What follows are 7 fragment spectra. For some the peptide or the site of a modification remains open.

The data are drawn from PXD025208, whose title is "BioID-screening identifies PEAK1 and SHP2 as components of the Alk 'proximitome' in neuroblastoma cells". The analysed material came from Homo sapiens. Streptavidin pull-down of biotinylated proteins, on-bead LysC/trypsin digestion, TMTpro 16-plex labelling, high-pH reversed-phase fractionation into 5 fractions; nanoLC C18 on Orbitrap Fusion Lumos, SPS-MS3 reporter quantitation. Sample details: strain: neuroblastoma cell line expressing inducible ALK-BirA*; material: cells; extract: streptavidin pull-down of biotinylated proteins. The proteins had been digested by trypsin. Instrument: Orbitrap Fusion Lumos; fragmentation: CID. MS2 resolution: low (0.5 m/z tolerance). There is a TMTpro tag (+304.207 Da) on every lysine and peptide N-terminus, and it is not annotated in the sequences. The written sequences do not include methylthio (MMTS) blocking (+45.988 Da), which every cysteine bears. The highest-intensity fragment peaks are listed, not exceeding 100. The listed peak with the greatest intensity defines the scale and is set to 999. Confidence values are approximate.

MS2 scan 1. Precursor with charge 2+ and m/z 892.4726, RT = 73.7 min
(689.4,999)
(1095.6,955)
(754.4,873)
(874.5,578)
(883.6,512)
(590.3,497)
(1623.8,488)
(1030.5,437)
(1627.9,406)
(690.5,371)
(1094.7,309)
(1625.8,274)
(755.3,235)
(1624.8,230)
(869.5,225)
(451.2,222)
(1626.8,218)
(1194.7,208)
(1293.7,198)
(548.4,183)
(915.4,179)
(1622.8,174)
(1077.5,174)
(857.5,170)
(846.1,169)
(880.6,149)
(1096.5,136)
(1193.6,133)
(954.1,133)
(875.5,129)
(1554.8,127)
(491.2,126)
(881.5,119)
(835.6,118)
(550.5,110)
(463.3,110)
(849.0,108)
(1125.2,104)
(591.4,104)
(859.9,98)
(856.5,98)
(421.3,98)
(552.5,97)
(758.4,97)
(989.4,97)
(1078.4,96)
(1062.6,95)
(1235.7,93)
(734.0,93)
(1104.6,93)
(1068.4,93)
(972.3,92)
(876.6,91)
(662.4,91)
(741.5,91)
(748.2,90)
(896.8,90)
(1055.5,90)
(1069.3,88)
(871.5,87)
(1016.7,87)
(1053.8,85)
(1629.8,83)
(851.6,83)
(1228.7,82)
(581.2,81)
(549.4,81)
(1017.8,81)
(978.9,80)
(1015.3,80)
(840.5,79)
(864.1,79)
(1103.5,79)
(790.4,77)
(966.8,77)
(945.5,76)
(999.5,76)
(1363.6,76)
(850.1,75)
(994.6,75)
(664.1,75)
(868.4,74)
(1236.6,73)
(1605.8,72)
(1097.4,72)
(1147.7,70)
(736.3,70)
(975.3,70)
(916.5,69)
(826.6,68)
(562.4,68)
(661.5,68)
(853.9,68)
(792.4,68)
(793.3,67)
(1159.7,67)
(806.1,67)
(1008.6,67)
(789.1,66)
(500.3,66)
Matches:
* GEVVPEN(+0.98)GFEVFR (0.90)
Monoisotopic mass: 1782.9113 Da; Intensity explained: 44%; Bond coverage: 7 of 12
Annotation:
b4 689.4
y9 1095.6
y6 754.4
prec-H2O^2 883.6
b3 590.3
b7 1030.5
b4 13C 690.5
y6 13C 755.3
y7 869.5
y10 1194.7
y11 1293.7
y9^2 548.4
b6 915.4
y9 13C 1096.5
b2 491.2
y4 550.5
a2 463.3
b3 13C 591.4
y3 421.3
a5 758.4
b10 1363.6
y6-H2O 736.3
b6 13C 916.5
a3 562.4
a4 661.5

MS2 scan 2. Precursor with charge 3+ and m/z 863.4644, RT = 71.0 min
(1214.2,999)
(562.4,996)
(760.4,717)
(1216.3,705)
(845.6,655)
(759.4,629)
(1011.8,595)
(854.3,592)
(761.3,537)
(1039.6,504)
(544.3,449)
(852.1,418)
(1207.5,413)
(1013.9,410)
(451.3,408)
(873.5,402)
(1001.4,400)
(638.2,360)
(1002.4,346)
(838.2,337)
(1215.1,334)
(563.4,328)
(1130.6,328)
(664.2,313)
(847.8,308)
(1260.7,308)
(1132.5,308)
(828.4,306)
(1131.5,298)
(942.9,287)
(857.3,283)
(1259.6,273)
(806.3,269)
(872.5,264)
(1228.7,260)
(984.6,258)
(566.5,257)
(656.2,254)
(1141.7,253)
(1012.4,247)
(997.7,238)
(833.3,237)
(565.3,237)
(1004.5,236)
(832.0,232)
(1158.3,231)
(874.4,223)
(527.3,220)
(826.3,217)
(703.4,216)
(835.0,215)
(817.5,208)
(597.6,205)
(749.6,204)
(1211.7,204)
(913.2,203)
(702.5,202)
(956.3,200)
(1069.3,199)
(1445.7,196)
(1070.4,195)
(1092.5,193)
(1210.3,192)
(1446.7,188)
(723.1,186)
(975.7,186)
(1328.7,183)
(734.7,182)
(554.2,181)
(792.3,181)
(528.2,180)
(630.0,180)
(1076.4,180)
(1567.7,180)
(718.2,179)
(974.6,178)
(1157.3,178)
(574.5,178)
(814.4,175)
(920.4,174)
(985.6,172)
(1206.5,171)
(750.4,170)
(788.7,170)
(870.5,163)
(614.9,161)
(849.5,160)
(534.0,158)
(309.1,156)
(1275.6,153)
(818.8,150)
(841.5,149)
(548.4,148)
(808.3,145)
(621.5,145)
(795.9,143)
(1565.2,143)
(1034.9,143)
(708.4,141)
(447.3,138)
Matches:
* GLSPPNLSASVQEELGHQYVR with an M+3 precursor (0.98)
Monoisotopic mass: 2584.3570 Da; Intensity explained: 24%; Bond coverage: 12 of 20
Annotation:
b3 562.4
y6 759.4
b3-H2O 544.3
y8 1001.4
b3 13C 563.4
y9 1130.6
b11^2 664.2
b16^2 942.9
y7 872.5
b10 1228.7
y8-NH3 984.6
b9 1141.7
y18^2 1012.4
y4 565.3
y5 702.5
y12^2 723.1
y10^2 630.0
y8-NH3 13C 985.6
b20^2 1206.5
b6 870.5
b10^2 614.9
a2 447.3

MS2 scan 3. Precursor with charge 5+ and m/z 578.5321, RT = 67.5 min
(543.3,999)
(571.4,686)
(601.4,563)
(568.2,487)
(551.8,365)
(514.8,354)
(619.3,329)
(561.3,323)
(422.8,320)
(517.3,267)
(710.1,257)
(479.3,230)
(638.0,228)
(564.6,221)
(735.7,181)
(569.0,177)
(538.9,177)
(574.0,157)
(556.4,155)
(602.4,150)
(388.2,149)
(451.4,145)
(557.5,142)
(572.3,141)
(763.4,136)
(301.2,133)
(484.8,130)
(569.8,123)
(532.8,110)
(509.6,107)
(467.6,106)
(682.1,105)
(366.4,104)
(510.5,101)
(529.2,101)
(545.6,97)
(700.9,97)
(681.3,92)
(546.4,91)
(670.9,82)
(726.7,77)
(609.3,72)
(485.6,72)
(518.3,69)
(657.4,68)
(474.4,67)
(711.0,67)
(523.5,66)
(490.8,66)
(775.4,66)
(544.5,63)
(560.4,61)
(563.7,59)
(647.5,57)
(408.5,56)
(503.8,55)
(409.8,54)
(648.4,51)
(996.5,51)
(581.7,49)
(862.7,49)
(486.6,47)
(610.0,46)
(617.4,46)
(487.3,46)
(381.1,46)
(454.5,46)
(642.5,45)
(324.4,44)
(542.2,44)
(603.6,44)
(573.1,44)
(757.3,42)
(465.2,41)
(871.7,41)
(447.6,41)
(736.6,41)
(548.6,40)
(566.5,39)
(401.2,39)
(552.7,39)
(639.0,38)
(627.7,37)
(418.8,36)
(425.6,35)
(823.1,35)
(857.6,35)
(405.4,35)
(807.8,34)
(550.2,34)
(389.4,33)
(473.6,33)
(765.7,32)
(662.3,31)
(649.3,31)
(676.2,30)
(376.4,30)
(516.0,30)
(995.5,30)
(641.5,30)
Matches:
* FAAHLIAGAPSEGSGALKPELSR with an M+1 precursor (0.99)
Monoisotopic mass: 2886.6213 Da; Intensity explained: 33%; Bond coverage: 11 of 22; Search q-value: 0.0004
Annotation:
b8^2 543.3
y5 601.4
b7^2 514.8
b5^2 422.8
y11^2 710.1
b6^2 479.3
y9^2 638.0
b12^2 735.7
y7^2 574.0
y5 13C 602.4
y5^2 301.2
b4^2 366.4
b11^2 670.9
b2 523.5

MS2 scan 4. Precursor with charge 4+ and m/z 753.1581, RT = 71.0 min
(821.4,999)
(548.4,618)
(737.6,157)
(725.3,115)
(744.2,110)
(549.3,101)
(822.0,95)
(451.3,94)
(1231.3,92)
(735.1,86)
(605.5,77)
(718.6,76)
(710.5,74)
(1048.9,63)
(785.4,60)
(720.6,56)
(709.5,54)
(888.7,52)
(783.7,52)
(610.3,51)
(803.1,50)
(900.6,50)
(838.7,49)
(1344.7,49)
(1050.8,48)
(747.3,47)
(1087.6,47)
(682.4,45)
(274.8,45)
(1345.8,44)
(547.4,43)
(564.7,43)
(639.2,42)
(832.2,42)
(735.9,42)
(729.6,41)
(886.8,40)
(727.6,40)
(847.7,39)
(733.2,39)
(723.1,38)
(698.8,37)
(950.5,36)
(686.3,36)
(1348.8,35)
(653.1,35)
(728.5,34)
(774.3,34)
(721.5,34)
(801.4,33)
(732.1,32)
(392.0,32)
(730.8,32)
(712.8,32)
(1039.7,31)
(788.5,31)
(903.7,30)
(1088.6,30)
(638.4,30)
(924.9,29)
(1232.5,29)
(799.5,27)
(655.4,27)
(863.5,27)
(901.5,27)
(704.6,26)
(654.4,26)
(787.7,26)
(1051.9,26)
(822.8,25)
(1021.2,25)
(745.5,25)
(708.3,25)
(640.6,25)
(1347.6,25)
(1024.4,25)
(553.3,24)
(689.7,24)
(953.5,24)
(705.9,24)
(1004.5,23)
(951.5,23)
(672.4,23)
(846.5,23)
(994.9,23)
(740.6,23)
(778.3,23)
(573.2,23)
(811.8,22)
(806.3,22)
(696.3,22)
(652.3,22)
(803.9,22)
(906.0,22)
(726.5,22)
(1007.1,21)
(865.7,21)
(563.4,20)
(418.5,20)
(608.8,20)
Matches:
* FSMP(+15.99)GFKGEGPEVDMNLPK with an M+1 precursor (0.60)
* FSM(+15.99)PGFKGEGPEVDMNLPK with an M+1 precursor (0.30)
The site of the modification is ambiguous.
Annotation under the best match:
b17^3 821.4
y2 548.4
y2 13C 549.3
y1 451.3
b17^2 1231.3

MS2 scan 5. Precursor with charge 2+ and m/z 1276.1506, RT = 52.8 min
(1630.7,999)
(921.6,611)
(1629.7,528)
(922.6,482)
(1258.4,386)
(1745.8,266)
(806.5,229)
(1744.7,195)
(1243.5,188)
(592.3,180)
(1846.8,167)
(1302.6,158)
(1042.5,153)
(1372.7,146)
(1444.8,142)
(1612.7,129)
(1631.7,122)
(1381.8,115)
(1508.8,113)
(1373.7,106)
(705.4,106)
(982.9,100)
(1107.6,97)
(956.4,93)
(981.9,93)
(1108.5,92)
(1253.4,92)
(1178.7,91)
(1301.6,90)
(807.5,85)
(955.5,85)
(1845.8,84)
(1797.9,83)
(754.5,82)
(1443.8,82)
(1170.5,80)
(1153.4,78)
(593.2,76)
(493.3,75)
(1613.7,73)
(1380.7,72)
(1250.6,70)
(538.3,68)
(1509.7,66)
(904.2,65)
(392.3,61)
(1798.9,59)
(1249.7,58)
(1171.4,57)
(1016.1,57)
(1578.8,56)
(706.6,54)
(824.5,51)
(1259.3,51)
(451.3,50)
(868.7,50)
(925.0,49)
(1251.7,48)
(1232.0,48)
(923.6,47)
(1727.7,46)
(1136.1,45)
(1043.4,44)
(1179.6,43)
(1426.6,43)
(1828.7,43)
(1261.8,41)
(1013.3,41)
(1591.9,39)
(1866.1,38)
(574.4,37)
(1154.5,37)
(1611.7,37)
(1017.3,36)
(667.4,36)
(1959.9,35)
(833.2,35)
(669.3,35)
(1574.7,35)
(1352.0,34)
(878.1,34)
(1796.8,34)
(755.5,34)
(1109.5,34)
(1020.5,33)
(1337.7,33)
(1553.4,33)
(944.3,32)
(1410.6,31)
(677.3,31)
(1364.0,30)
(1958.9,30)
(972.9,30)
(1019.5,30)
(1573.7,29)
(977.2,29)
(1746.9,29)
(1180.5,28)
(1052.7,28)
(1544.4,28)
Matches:
* STVLTN(+0.98)GEAAMQSSNSESK with an M+1 precursor (0.90)
Monoisotopic mass: 2549.2776 Da; Intensity explained: 46%; Bond coverage: 16 of 18
Annotation:
b6 921.6
y13 1629.7
b5 806.5
y14 1744.7
b3 592.3
y7 1042.5
y10 1372.7
y13-NH3 1612.7
b12 1508.8
y10 13C 1373.7
b4 705.4
b8 1107.6
b9 1178.7
y9 1301.6
b5 13C 807.5
y6 955.5
y15 1845.8
y4 754.5
y11 1443.8
y8 1170.5
b3 13C 593.2
b2 493.3
y13-NH3 13C 1613.7
b11 1380.7
y2 538.3
b12 13C 1509.7
b1 392.3
b10 1249.7
y8 13C 1171.4
b13-NH3 1578.8
b4 13C 706.6
y1 451.3
y14-NH3 1727.7
y7 13C 1043.4
b9 13C 1179.6
y11-NH3 1426.6
b3-H2O 574.4
y13-H2O 1611.7
y3 667.4
y16 13C 1959.9
b15 1796.8
y4 13C 755.5
y16 1958.9

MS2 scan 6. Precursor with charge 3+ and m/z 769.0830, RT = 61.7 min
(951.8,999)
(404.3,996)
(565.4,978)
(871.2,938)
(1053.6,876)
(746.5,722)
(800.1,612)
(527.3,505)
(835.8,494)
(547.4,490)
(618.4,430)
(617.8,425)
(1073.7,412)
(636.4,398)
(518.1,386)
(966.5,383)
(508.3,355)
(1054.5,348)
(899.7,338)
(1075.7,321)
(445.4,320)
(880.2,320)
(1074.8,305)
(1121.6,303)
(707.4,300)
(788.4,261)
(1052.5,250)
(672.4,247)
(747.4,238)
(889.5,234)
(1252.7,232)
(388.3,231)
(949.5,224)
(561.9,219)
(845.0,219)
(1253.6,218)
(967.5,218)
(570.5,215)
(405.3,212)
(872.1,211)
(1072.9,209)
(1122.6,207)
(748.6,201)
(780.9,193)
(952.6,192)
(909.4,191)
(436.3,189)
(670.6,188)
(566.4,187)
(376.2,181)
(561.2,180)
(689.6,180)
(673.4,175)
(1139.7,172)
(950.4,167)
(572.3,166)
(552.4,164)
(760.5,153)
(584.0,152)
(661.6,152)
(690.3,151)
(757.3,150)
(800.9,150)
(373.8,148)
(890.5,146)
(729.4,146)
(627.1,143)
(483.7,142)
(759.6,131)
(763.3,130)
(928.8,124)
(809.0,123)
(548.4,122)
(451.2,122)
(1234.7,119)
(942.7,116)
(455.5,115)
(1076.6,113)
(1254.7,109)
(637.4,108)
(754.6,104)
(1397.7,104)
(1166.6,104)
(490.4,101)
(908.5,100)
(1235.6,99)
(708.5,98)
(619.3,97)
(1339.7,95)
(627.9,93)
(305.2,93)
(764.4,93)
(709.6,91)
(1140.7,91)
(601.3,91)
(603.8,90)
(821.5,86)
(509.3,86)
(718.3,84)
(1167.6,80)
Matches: unidentified

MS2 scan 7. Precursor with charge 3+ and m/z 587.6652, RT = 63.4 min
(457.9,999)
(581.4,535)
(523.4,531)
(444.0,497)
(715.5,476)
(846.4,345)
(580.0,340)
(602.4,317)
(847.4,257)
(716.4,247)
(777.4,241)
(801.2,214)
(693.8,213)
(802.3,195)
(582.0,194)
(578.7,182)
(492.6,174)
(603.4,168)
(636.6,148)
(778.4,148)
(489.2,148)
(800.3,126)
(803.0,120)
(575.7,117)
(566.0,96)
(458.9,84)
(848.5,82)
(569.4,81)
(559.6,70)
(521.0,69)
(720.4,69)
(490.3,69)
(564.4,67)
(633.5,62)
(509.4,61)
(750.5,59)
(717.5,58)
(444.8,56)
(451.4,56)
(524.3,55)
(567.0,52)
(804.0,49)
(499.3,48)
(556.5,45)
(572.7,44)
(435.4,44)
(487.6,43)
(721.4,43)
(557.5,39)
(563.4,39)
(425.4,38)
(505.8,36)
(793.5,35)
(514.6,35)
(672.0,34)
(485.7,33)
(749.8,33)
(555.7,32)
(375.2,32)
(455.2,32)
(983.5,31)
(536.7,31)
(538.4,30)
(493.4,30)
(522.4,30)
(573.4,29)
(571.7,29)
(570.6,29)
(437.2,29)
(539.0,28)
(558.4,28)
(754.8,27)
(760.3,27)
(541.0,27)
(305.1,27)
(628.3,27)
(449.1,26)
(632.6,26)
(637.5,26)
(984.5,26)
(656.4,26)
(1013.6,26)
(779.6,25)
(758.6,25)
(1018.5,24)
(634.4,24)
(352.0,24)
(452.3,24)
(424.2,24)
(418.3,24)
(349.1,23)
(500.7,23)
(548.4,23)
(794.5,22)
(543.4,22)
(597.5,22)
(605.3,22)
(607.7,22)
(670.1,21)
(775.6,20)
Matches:
* LSQSGHMLLNLSR with an M+1 precursor (0.99)
Monoisotopic mass: 1758.9735 Da; Intensity explained: 54%; Bond coverage: 9 of 12; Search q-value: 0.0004
Annotation:
b6^2 457.9
prec-H2O^3 581.4
b7^2 523.4
y6 715.5
y7 846.4
b8^2 580.0
y5 602.4
y6 13C 716.4
b5 777.4
b10^2 693.8
y8^2 492.6
y5 13C 603.4
b9^2 636.6
b5 13C 778.4
y4 489.2
b4 720.4
b3 633.5
y3 375.2
y8 983.5
b3 13C 634.4
b1 418.3